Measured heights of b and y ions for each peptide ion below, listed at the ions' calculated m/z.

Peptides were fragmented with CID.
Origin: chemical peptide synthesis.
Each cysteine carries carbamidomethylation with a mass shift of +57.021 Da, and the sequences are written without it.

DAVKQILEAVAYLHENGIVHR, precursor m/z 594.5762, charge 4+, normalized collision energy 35
187.07 (1) (b2) / 286.14 (2) (b3) / 312.18 (2) (y2) / 328.19 (1) (b6++) / 411.25 (9) (y3) / 412.72 (3) (y7++)
413.22 (1) (y10+++) / 414.23 (1) (b4) / 436.90 (1) (y11+++) / 481.25 (4) (y8++) / 524.33 (2) (y4) / 534.31 (8) (b10++)
536.61 (2) (y14+++) / 537.79 (7) (y9++) / 542.29 (2) (b5) / 569.83 (4) (b11++) / 581.35 (2) (y5) / 612.00 (1) (y16+++)
617.99 (3) (b17+++) / 619.33 (26) (y10++) / 654.84 (61) (y11++) / 655.38 (100) (b6) / 695.39 (3) (y6) / 697.39 (4) (y18+++)
704.38 (48) (y12++) / 734.40 (2) (b20+++) / 739.90 (46) (y13++) / 768.46 (10) (b7) / 776.43 (1) (b14++) / 804.42 (51) (y14++)
824.44 (1) (y7) / 840.95 (2) (b15++) / 860.96 (1) (y15++) / 897.50 (8) (b8) / 917.50 (1) (y16++) / 926.48 (11) (b17++)
968.54 (16) (b9) / 983.03 (1) (b18++)

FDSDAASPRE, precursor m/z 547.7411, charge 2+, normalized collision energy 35
263.10 (23) (b2) / 304.16 (2) (y2) / 350.13 (7) (b3) / 401.21 (51) (y3) / 416.69 (4) (y8++) / 465.16 (20) (b4)
474.21 (9) (b9++) / 488.25 (100) (y4) / 536.20 (22) (b5) / 559.28 (74) (y5) / 607.24 (36) (b6) / 630.32 (30) (y6)
694.27 (16) (b7) / 745.35 (15) (y7) / 832.38 (51) (y8) / 947.41 (8) (y9)

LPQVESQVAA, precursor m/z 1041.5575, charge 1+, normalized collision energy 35
438.27 (4) (b4) / 567.31 (11) (b5) / 654.35 (8) (b6) / 703.36 (2) (y7) / 782.40 (28) (b7) / 831.42 (2) (y8)
881.47 (100) (b8) / 928.47 (5) (y9) / 952.51 (67) (b9)

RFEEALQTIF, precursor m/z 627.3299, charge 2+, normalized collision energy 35
279.17 (7) (y2) / 373.70 (1) (b6++) / 380.22 (3) (y3) / 433.22 (6) (b3) / 437.72 (1) (b7++) / 488.25 (34) (b8++)
508.28 (9) (y4) / 544.79 (100) (b9++) / 562.26 (4) (b4) / 746.38 (9) (b6) / 821.44 (4) (y7) / 874.44 (10) (b7)
975.49 (20) (b8) / 1088.57 (9) (b9)

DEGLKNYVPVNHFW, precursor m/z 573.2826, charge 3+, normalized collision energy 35
400.20 (73) (y6++) / 410.70 (17) (b7++) / 415.18 (3) (b4) / 460.23 (83) (b8++) / 558.29 (3) (b10++) / 603.27 (2) (y4)
702.34 (1) (y5) / 737.39 (3) (y12++) / 757.38 (7) (b13++) / 799.39 (100) (y6) / 801.91 (7) (y13++) / 820.38 (30) (b7)
919.45 (24) (b8)

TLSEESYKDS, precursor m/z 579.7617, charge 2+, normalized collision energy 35
215.14 (30) (b2) / 221.08 (14) (y2) / 302.17 (5) (b3) / 349.17 (18) (y3) / 429.18 (1) (y7++) / 431.21 (2) (b4)
469.73 (6) (b8++) / 472.70 (4) (y8++) / 512.24 (12) (y4) / 527.24 (83) (b9++) / 529.24 (4) (y9++) / 560.26 (11) (b5)
599.27 (21) (y5) / 647.29 (5) (b6) / 728.31 (13) (y6) / 810.35 (12) (b7) / 857.35 (13) (y7) / 938.45 (28) (b8)
944.38 (100) (y8) / 1053.47 (8) (b9)

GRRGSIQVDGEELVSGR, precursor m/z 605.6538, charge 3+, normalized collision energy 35
319.17 (2) (y3) / 378.22 (5) (b7++) / 418.24 (5) (y4) / 427.25 (2) (b4) / 485.26 (100) (b9++) / 513.78 (1) (b10++)
531.32 (8) (y5) / 578.30 (3) (b11++) / 642.82 (7) (b12++) / 660.37 (6) (y6) / 699.36 (4) (b13++) / 748.89 (6) (b14++)
789.41 (2) (y7) / 792.41 (2) (b15++) / 801.42 (2) (y15++) / 820.92 (4) (b16++) / 846.43 (37) (y8) / 961.46 (6) (y9)
1060.53 (3) (y10)

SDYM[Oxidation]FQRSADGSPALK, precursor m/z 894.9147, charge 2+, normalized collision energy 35
428.29 (22) (y4) / 572.34 (53) (y6) / 681.27 (3) (b12++) / 687.37 (3) (y7) / 712.35 (6) (y13++) / 765.32 (6) (b14++)
788.29 (3) (b6) / 793.89 (100) (y14++) / 821.86 (3) (b15++) / 845.44 (6) (y9) / 851.40 (6) (y15++) / 944.39 (3) (b7)
1001.54 (3) (y10) / 1102.46 (3) (b9) / 1217.49 (53) (b10) / 1361.54 (16) (b12) / 1642.72 (3) (b15)

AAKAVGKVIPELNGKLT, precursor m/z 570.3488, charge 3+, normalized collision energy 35
233.15 (2) (y2) / 342.21 (4) (b4) / 363.24 (4) (b8++) / 419.78 (19) (b9++) / 436.25 (44) (y8++) / 441.28 (10) (b5)
468.31 (4) (b10++) / 492.79 (6) (y9++) / 498.30 (6) (b6) / 532.31 (8) (y5) / 542.32 (2) (y10++) / 589.37 (2) (b12++)
626.40 (10) (b7) / 634.88 (8) (y12++) / 645.39 (8) (y6) / 646.39 (4) (b13++) / 674.90 (4) (b14++) / 684.42 (15) (y13++)
719.94 (25) (y14++) / 725.47 (8) (b8) / 738.95 (21) (b15++) / 774.44 (2) (y7) / 783.98 (4) (y15++) / 795.49 (100) (b16++)
838.55 (23) (b9) / 871.49 (29) (y8)

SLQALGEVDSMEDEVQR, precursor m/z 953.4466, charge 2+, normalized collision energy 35
303.18 (4) (y2) / 329.18 (2) (b3) / 400.22 (6) (b4) / 402.25 (7) (y3) / 497.22 (1) (y8++) / 513.30 (12) (b5)
531.29 (8) (y4) / 570.32 (4) (b6) / 646.32 (19) (y5) / 668.79 (4) (y11++) / 697.30 (2) (y12++) / 699.37 (16) (b7)
753.84 (5) (y13++) / 775.36 (20) (y6) / 789.36 (7) (y14++) / 798.44 (22) (b8) / 853.39 (100) (y15++) / 906.40 (16) (y7)
909.93 (16) (y16++) / 913.46 (16) (b9) / 993.43 (24) (y8) / 1000.49 (7) (b10) / 1108.46 (56) (y9) / 1131.54 (7) (b11)
1207.53 (32) (y10) / 1260.58 (9) (b12) / 1336.57 (15) (y11) / 1375.60 (10) (b13) / 1393.59 (59) (y12) / 1504.65 (5) (b14)
1506.67 (9) (y13) / 1577.71 (8) (y14) / 1603.72 (6) (b15) / 1731.77 (3) (b16)

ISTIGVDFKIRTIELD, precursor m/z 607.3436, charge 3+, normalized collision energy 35
567.83 (17) (y9++) / 674.88 (4) (y11++) / 703.39 (62) (y12++) / 722.93 (8) (b13++) / 759.93 (29) (y13++) / 787.45 (25) (b14++)
810.45 (100) (y14++) / 833.44 (17) (b8) / 843.99 (42) (b15++) / 853.97 (25) (y15++) / 859.49 (8) (y7)